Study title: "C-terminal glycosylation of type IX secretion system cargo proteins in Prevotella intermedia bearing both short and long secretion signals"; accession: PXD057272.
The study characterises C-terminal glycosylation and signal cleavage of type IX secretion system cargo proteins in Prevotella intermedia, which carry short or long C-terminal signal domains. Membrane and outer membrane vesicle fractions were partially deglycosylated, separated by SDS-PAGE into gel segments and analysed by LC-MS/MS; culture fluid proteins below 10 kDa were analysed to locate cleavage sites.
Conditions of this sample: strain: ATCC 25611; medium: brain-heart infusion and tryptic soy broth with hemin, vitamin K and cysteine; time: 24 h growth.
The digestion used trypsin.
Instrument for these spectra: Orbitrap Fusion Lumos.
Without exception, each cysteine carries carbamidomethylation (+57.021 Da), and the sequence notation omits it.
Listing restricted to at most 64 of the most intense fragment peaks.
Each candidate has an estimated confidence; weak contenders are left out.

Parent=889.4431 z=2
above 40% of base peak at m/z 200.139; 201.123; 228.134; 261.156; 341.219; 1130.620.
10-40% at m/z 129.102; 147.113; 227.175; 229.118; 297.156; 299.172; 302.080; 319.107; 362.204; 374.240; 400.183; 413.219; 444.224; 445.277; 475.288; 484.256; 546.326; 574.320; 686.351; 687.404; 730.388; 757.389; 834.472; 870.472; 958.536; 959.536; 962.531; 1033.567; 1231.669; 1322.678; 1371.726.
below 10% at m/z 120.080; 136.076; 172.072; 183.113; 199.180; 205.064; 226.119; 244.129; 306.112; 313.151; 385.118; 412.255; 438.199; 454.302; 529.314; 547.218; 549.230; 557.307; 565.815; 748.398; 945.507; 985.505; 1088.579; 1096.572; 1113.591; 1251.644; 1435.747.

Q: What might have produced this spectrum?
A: DLNGM(ox)TPAQFLEALNK
P(correct): 99%

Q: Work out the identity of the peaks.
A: 1130.62 (y10), 228.13 (int LN), 200.14 (int LN-CO), 201.12 (a2), 261.16 (y2), 445.28 (y4), 297.16 (int PAQ), 1231.67 (y11), 574.32 (y5), 400.18 (b4), 834.47 (y7), 229.12 (b2), 374.24 (y3), 129.10 (y1-H2O), 444.22 (int PAQF), 686.35 (int PAQFLE), 687.40 (y6), 962.53 (y8), 147.11 (y1), 1033.57 (y9), 319.11 (int NGM(ox)), 1371.73 (y13-CH4SO), 299.17 (int ALN), 244.13 (y2-NH3), 557.31 (y10-NH3++), 565.82 (y10++), 945.51 (y8-NH3), 1113.59 (y10-NH3), 205.06 (int GM(ox)), 306.11 (int GM(ox)T), 172.07 (int NG), 120.08 (immonium F), 547.22 (b5)

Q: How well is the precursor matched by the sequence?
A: The deviation from the calculated m/z of 889.4431 is 0.0 ppm.

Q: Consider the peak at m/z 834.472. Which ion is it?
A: What appears at m/z 834.472 is y7, namely the last 7 residues (FLEALNK), charge 1+.